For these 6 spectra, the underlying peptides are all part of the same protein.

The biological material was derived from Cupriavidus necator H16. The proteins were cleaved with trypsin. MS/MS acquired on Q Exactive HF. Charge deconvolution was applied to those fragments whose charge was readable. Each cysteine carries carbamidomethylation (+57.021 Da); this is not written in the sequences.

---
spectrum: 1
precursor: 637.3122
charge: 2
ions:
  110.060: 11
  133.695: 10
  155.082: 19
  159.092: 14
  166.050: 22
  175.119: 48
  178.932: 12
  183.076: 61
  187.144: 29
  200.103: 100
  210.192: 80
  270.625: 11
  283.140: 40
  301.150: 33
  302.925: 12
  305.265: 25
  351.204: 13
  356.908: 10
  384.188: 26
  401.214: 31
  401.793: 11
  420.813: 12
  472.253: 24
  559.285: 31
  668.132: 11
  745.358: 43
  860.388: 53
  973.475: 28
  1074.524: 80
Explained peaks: 175.119 = y1, 401.214 = y3, 472.253 = y4, 559.285 = y5, 745.358 = y6, 860.388 = y7, 973.475 = y8, 1074.524 = y9, 200.103 = b2, 301.150 = b3, 384.188 = y3-NH3, 183.076 = b2-NH3, 283.140 = b3-H2O, 159.092 = imm. W
Plausible peptides:
1. AQTLDWSAPER, probability 0.99

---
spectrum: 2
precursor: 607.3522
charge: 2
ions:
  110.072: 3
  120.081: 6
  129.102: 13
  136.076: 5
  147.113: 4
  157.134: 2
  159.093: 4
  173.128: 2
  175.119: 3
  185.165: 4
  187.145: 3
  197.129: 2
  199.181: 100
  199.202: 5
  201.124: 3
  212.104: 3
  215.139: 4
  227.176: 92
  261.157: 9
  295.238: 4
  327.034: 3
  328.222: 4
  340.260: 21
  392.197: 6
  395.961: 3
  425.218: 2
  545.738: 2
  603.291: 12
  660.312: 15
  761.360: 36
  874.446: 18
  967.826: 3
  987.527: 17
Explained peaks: 147.113 = y1, 261.157 = y3, 392.197 = y4, 603.291 = y6, 660.312 = y7, 761.360 = y8, 874.446 = y9, 987.527 = y10, 227.176 = b2, 340.260 = b3, 129.102 = y1-H2O, 199.181 = a2, 187.145 = int. IT-CO, 197.129 = int. IT-H2O, 212.104 = int. PN, 215.139 = int. IT, 328.222 = int. LIT
Plausible peptides:
1. LLLITGPNMGGK, probability 0.99

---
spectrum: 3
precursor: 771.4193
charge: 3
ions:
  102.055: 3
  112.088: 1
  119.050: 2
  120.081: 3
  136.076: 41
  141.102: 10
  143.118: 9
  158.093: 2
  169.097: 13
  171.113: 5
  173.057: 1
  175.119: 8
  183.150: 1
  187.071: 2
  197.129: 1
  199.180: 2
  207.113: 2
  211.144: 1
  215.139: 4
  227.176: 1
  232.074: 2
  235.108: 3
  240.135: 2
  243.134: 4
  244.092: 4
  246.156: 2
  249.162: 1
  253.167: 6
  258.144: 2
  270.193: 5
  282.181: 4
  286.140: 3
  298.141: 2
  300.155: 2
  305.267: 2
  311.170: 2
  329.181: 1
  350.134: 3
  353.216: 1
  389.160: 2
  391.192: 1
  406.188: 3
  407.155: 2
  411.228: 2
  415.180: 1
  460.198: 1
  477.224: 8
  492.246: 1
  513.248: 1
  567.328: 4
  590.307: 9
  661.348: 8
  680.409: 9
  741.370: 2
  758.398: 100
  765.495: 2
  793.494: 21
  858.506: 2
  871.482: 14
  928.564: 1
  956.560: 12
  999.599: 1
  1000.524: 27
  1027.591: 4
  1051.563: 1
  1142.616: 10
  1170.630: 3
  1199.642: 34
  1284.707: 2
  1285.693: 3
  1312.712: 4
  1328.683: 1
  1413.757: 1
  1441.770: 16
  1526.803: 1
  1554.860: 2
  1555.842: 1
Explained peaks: 175.119 = y1, 246.156 = y2, 406.188 = y3, 477.224 = y4, 590.307 = y5, 661.348 = y6, 758.398 = y7, 871.482 = y8, 1000.524 = y9, 1170.630 = y11, 270.193 = b2, 567.328 = b5, 680.409 = b6, 793.494 = b7, 956.560 = b8, 1027.591 = b9, 1142.616 = b10, 1199.642 = b11, 1441.770 = b13, 1554.860 = b14, 158.093 = y1-NH3, 389.160 = y3-NH3, 460.198 = y4-NH3, 741.370 = y7-NH3, 253.167 = b2-NH3, 765.495 = a7, 928.564 = a8, 999.599 = a9, 141.102 = int. PA-CO, 143.118 = int. GI-CO, 169.097 = int. PA, 171.113 = int. GI, 173.057 = int. DG, 183.150 = int. LP-CO, 187.071 = int. AD, 199.180 = int. LL-CO, 207.113 = int. YA-CO, 211.144 = int. LP, 215.139 = int. EL-CO, 227.176 = int. LL, 232.074 = int. AC, 235.108 = int. YA, 243.134 = int. EL, 244.092 = int. ADG, 282.181 = int. LPA, 286.140 = int. DGI, 298.141 = int. PAE, 300.155 = int. GIE, 350.134 = int. YAD, 353.216 = int. PALA, 407.155 = int. YADG, 411.228 = int. PAEL, 415.180 = int. DGIE, 513.248 = int. PALAC, 102.055 = imm. E, 112.088 = imm. R-NH3, 136.076 = imm. Y
Plausible peptides:
1. IRPAELLYADGIELPALACAR, probability 0.99

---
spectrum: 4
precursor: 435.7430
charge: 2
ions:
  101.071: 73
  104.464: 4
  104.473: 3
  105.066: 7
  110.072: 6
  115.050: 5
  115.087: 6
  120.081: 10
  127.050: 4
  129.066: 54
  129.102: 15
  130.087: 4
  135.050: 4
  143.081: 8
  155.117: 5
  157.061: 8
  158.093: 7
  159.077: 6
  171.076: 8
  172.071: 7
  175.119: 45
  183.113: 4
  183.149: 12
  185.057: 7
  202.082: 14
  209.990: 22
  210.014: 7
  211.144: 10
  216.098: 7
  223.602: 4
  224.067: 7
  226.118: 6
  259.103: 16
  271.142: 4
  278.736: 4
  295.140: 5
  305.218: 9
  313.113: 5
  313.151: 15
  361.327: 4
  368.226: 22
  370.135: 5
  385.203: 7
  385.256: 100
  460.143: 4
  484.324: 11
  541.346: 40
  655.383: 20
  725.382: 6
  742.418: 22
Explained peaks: 175.119 = y1, 385.256 = y3, 484.324 = y4, 541.346 = y5, 655.383 = y6, 742.418 = y7, 129.066 = b2, 216.098 = b3, 158.093 = y1-NH3, 368.226 = y3-NH3, 313.113 = b4-NH3, 370.135 = b5-NH3, 101.071 = a2, 159.077 = int. AS, 172.071 = int. NG, 183.149 = int. PI-CO, 202.082 = int. SN, 211.144 = int. PI, 259.103 = int. SNG, 271.142 = int. NGV
Plausible peptides:
1. GASNGVPIR, probability 0.99

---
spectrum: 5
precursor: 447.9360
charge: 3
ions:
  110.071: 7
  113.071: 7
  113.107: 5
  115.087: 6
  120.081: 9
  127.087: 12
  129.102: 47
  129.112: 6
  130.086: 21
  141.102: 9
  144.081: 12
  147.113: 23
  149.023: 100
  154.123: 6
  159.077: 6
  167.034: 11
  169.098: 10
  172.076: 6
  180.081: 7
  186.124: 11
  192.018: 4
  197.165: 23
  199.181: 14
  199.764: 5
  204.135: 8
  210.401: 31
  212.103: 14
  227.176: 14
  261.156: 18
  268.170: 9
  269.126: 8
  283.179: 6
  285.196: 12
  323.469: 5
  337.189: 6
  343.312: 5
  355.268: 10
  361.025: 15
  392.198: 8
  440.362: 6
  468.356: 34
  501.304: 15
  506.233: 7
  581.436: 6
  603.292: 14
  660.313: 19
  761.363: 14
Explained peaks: 147.113 = y1, 204.135 = y2, 261.156 = y3, 392.198 = y4, 506.233 = y5, 603.292 = y6, 660.313 = y7, 761.363 = y8, 355.268 = b3, 468.356 = b4, 581.436 = b5, 129.102 = y1-H2O, 130.086 = y1-NH3, 186.124 = y2-H2O, 440.362 = a4, 269.126 = int. GPN
Plausible peptides:
1. KLLLITGPNMGGK, probability 0.99

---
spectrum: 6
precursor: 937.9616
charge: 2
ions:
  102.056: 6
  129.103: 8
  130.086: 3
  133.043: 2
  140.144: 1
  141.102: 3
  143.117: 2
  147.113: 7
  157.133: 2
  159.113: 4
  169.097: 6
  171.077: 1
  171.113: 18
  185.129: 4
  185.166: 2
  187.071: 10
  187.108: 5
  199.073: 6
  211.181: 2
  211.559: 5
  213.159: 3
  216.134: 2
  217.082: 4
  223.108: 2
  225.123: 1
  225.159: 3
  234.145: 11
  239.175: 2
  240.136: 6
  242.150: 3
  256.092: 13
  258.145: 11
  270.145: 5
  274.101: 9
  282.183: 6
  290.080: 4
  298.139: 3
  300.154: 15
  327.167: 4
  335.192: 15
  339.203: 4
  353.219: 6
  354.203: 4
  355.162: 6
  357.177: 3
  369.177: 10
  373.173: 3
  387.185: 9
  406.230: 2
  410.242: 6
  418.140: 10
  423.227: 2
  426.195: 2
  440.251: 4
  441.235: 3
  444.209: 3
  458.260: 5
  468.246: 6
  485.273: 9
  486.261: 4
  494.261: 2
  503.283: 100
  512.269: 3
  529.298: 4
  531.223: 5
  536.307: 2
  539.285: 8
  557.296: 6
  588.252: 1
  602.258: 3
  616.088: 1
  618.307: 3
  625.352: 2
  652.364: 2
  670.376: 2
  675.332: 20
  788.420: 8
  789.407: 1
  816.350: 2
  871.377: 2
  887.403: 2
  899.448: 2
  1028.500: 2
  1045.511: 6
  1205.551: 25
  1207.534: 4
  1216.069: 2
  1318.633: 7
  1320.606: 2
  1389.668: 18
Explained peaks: 147.113 = y1, 234.145 = y2, 335.192 = y3, 406.230 = y4, 503.283 = y5, 618.307 = y6, 675.332 = y7, 788.420 = y8, 1045.511 = y10, 1205.551 = y11, 1318.633 = y12, 1389.668 = y13, 171.113 = b2, 300.154 = b3, 387.185 = b4, 486.261 = b5, 557.296 = b6, 670.376 = b7, 129.103 = y1-H2O, 130.086 = y1-NH3, 216.134 = y2-H2O, 485.273 = y5-H2O, 899.448 = y9-NH3, 1028.500 = y10-NH3, 369.177 = b4-H2O, 468.246 = b5-H2O, 539.285 = b6-H2O, 652.364 = b7-H2O, 143.117 = a2, 458.260 = a5, 529.298 = a6, 141.102 = int. PA-CO, 157.133 = int. AI-CO, 159.113 = int. SV-CO, 169.097 = int. PA, 185.129 = int. AI, 187.071 = int. GE, 187.108 = int. SV, 199.073 = int. ES-H2O, 217.082 = int. ES, 240.136 = int. SVA-H2O, 242.150 = int. QI, 256.092 = int. GES-H2O, 258.145 = int. SVA, 270.145 = int. PAT, 274.101 = int. GES, 290.080 = int. CE, 357.177 = int. PATS, 373.173 = int. GESV, 418.140 = int. CEQ, 531.223 = int. ICEQ, 102.056 = imm. E, 133.043 = imm. C(cam)
Plausible peptides:
1. LGESVAICEQIGDPATSK, probability 0.99

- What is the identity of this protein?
  DNA mismatch repair protein MutS (mutS, Q0KCC0).

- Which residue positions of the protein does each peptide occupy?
  GASNGVPIR (70-78), LGESVAICEQIGDPATSK (97-114), IRPAELLYADGIELPALACAR (188-208), AQTLDWSAPER (576-586), KLLLITGPNMGGK (625-637), LLLITGPNMGGK (626-637).

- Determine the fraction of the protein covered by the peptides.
  Covered residues: 72/899 (8%).